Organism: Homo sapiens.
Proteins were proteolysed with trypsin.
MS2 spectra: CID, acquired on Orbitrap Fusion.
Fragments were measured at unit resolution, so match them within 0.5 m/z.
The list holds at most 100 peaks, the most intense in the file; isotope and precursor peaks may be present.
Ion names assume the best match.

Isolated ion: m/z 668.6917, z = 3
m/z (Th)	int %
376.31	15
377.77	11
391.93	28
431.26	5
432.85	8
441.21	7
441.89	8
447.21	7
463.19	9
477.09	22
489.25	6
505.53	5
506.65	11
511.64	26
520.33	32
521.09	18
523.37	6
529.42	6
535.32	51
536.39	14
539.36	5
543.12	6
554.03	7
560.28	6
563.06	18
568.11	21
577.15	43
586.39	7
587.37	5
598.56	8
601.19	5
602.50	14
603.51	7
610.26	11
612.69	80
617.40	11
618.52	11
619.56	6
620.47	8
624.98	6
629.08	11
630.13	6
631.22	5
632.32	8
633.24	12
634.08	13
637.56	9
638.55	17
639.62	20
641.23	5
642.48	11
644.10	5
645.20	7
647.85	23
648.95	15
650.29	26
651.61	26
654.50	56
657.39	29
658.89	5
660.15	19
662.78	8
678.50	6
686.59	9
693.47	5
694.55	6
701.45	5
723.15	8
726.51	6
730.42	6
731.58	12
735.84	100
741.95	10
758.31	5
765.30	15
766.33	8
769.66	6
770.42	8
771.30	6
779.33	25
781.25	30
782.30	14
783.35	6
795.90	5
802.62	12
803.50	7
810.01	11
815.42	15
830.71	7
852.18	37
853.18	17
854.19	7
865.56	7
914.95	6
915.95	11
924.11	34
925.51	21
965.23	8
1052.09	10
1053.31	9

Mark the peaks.
735.84 b12^2, 612.69 b10^2, 535.32 y4, 577.15 b9^2, 852.18 y7, 520.33 b8^2, 781.25 y6, 391.93 b5^2, 650.29 y5, 853.18 y7 iso1, 536.39 y4 iso1, 633.24 y5-NH3, 810.01 y15^2, 662.78 prec-H2O^3, 539.36 b3-NH3

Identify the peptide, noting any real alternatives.
[+229.1629]-RLGPEVASLAMDSLC[+57.0215]R
Chance of being right: 0.99
Also possible: none

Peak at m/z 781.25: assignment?
That peak, m/z 781.25, is y6: the last 6 residues (MDSLCR), charge 1+.

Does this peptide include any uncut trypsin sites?
1, C-terminal to R1.

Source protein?
Protoporphyrinogen oxidase (PPOX, P50336), residues 153 to 168.